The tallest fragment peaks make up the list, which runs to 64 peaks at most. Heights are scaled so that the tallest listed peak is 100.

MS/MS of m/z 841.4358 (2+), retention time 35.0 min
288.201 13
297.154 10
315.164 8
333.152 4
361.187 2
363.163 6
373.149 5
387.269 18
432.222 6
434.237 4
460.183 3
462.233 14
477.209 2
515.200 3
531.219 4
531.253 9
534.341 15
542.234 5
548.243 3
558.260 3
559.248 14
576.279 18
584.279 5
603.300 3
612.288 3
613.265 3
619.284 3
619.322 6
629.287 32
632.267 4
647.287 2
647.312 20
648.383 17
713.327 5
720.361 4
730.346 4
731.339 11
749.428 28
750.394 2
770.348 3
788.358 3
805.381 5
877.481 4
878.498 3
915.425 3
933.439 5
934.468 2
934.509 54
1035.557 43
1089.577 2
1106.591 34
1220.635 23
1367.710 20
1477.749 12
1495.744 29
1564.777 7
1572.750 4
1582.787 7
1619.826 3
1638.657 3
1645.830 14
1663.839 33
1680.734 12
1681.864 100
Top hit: VSQFNATGQTNFVIR
Reliability: very strong
PTMs: none; Formula: C74H116N22O23; Monoisotopic mass: 1680.8584 Da; Share of listed intensity explained: 76%; Cleavages seen: 13 of 14; From protein: TonB-dependent receptor (CCNA_01042, A0A0H3C705); Position in protein: 81-95; Organism: Caulobacter vibrioides; Order not shown by the fragments: I14-R15
Fragment assignments:
288.201  y2
297.154  b3-18
315.164  b3
333.152  internal-FNA
361.187  internal-NFV
363.163  internal-SQF
387.269  y3
434.237  a4
462.233  b4
477.209  internal-SQFN
534.341  y4
558.260  b5-18
559.248  b5-17
576.279  b5
619.322  a6
647.312  b6
648.383  y5
730.346  b7-18
731.339  b7-17
749.428  y6
788.358  b8-17
805.381  b8
877.481  y7
915.425  b9-18
933.439  b9
934.509  y8
1035.557  y9
1089.577  y10-17
1106.591  y10
1220.635  y11
1367.710  y12
1477.749  y13-18
1495.744  y13
1564.777  y14-18
1582.787  y14
1681.864  p

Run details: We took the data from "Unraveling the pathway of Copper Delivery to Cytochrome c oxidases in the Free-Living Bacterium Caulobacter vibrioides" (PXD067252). Taxonomy: Caulobacter vibrioides NA1000. The sample: strain: NA1000; material: whole cells. Enzymatic digestion was performed using trypsin. Instrument: timsTOF Pro.